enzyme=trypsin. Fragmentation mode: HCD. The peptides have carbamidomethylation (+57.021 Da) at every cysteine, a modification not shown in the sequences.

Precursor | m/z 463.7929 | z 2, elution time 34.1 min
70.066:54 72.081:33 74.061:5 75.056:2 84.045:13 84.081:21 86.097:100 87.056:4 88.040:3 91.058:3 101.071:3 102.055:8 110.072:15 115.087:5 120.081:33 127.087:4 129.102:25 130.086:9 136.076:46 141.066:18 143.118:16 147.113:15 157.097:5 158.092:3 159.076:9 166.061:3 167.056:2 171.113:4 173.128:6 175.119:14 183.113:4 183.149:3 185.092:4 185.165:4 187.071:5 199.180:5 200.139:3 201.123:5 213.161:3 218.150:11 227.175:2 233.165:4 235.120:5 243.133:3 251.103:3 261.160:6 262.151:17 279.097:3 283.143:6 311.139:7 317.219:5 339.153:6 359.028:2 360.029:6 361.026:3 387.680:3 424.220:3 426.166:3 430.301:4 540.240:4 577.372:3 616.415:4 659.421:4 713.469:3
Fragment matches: no ion series assigned
Putative peptide: not identified
Neutral mass: 925.571 Da